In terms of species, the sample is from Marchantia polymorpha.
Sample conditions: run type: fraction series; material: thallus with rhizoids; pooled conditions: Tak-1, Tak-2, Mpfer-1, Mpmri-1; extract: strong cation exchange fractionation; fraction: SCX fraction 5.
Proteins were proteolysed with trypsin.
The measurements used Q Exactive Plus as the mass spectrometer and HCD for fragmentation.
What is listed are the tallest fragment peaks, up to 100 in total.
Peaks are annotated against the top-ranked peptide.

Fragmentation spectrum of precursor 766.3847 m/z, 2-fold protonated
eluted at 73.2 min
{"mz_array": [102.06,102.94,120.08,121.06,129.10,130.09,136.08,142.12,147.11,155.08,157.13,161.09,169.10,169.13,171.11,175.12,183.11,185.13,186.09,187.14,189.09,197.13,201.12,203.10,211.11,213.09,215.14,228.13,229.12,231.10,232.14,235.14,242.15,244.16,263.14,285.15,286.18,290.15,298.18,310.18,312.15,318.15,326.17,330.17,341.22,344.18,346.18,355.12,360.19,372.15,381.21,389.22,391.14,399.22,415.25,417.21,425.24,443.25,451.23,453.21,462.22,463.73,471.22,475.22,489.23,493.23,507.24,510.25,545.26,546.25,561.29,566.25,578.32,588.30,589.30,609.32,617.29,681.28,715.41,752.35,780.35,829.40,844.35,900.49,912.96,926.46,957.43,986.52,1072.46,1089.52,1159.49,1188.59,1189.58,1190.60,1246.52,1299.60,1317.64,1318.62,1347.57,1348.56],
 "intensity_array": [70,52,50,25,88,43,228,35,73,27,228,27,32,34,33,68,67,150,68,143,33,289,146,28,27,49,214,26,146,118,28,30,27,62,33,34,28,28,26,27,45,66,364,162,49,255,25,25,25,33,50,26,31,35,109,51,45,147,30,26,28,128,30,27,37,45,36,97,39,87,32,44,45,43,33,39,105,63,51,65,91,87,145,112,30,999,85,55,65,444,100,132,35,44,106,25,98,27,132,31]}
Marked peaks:
| m/z | ion |
|---|---|
| 147.11 | y1 |
| 310.18 | y2 |
| 381.21 | y3 |
| 510.25 | y4 |
| 609.32 | y5 |
| 829.40 | y7 |
| 926.46 | y8 |
| 463.73 | y8++ |
| 1089.52 | y9 |
| 545.26 | y9++ |
| 1188.59 | y10 |
| 1317.64 | y11 |
| 215.14 | b2 |
| 344.18 | b3 |
| 443.25 | b4 |
| 129.10 | y1-H2O |
| 130.09 | y1-NH3 |
| 493.23 | y4-NH3 |
| 197.13 | b2-H2O |
| 326.17 | b3-H2O |
| 425.24 | b4-H2O |
| 588.30 | b5-H2O |
| 187.14 | a2 |
| 415.25 | a4 |
| 155.08 | int PG |
| 201.12 | int EV-CO |
| 203.10 | int TE-CO |
| 211.11 | int EV-H2O |
| 213.09 | int TE-H2O |
| 229.12 | int EV |
| 231.10 | int TE |
| 235.14 | int VY-CO |
| 263.14 | int VY |
| 312.15 | int TEV-H2O |
| 318.15 | int YPG |
| 330.17 | int TEV |
| 360.19 | int VYP |
| 417.21 | int VYPG |
| 489.23 | int EVYP |
| 546.25 | int PGYVE |
| 617.29 | int PGYVEA |
| 102.06 | immonium E |
| 136.08 | immonium Y |
Sequences that fit:
  LTEVYPGYVEAYK, probability 99%
PTMs: none
Theoretical neutral mass: 1530.7606 Da
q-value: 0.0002